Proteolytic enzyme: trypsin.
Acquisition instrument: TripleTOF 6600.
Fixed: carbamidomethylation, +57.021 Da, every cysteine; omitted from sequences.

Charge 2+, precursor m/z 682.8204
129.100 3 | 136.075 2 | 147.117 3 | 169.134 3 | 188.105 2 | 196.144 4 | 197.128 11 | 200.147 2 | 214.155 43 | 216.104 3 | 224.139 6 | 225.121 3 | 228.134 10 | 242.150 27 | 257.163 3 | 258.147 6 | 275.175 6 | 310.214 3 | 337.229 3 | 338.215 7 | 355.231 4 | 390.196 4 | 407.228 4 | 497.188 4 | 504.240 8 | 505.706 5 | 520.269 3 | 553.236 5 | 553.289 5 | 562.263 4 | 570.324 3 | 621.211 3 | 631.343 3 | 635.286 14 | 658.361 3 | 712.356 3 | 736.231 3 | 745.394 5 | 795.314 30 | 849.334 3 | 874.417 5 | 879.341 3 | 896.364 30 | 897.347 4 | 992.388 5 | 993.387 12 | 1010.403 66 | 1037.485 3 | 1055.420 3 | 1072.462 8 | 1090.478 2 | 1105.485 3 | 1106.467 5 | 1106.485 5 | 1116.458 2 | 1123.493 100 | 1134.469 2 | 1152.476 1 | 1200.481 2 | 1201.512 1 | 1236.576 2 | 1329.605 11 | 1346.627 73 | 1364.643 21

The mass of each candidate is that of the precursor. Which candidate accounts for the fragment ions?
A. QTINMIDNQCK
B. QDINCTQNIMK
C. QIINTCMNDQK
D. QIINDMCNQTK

(C)
Matched b and y ion counts: 1 for A, 1 for B, 14 for C and 7 for D.

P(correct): 99%
Identified fragments:
- a2, 214.155
- b2-18, 224.139
- b2-17, 225.121
- int. IN, 228.134
- b2, 242.150
- y2-18, 257.163
- y2-17, 258.147
- y2, 275.175
- b3-18, 337.229
- b3, 355.231
- y3, 390.196
- y8-17^2, 497.188
- y4, 504.240
- y8^2, 505.706
- y9-18^2, 553.236
- b5-17, 553.289
- b5, 570.324
- y5, 635.286
- b6-18, 712.356
- y6, 795.314
- y7-17, 879.341
- y7, 896.364
- y8-18, 992.388
- y8-17, 993.387
- y8, 1010.403
- b9-18, 1072.462
- b9, 1090.478
- y9-18, 1105.485
- y9-17, 1106.467
- y9, 1123.493
- b10-17, 1201.512
- y10, 1236.576